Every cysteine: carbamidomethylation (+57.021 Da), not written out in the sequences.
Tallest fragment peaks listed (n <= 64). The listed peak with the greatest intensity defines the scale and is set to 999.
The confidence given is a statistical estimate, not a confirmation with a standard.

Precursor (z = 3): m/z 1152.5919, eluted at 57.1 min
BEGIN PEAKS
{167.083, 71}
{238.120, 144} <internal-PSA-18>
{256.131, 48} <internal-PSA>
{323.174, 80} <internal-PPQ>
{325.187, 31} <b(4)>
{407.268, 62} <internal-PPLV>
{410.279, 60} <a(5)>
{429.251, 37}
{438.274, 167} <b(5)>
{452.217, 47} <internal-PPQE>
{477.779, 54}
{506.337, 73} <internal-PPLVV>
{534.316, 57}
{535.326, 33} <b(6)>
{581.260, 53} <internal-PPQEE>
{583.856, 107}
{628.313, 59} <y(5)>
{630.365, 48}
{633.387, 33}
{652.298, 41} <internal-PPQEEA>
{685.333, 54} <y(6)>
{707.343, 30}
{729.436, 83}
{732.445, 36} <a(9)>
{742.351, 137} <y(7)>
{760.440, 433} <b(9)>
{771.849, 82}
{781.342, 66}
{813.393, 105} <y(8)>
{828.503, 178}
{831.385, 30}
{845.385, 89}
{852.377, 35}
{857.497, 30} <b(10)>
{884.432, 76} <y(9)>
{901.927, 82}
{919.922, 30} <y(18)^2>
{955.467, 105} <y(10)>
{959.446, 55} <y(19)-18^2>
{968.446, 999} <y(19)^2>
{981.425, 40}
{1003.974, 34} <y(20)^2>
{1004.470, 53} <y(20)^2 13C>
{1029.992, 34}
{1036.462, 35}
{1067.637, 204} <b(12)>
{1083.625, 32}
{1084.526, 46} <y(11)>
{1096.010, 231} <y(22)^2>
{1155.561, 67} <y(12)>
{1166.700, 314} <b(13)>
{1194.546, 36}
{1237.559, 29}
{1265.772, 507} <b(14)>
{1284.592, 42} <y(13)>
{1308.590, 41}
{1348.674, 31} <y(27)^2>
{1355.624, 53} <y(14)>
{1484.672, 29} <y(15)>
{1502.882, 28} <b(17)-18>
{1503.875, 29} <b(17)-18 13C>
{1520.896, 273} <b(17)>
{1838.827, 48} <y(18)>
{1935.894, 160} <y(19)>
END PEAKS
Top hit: PGLGLPPGAPPLVVPSAPPQEEAEAEAAAGGPHFLD, confident
PTMs: none
Chemical formula: C157H239N39O49
Calculated monoisotopic mass: 3454.7409 Da
Precursor mass error: +3.8 ppm
Backbone bonds with an ion: 22 of 35
Protein match: Arrestin domain-containing protein 1 (ARRDC1, Q8N5I2)
Location: 295-330
Organism: Homo sapiens
Order not shown by the fragments: P1-G4, P7-A9, P11-L12, P15-S16, P19-E21, P32-D36

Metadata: Derived from Homo sapiens. Fragmentation by HCD.